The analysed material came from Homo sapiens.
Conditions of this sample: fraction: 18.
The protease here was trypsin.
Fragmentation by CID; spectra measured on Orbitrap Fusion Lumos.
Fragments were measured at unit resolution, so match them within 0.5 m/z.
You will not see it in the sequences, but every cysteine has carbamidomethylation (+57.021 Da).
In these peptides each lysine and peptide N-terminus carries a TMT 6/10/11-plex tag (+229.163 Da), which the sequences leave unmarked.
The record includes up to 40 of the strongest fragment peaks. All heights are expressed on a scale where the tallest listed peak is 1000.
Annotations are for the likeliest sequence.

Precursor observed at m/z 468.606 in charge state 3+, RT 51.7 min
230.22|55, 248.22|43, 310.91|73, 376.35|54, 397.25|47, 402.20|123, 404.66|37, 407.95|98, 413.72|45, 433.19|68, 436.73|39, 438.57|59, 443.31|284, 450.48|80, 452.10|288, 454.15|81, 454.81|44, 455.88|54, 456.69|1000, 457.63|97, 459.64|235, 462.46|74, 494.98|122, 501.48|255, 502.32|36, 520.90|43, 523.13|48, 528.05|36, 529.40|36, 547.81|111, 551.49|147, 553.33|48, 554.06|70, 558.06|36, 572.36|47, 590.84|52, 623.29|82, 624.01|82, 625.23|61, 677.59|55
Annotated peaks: y5 at 572.36, b7^2 at 452.10, b9^2 at 551.49, b6-18^2 at 407.95, b7-18^2 at 443.31, y3 or b2 at 402.20
Candidate sequences:
- ATEISTAVVQR, 0.90
Formula: C57[13C]4H107N16[15N]O20
Monoisotopic mass: 1402.7983 Da
Share of listed intensity explained: 23%
Backbone bonds with an ion: 3 of 10
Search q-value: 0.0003
Species: Homo sapiens
Order not shown by the fragments: A1-T6, Q10-R11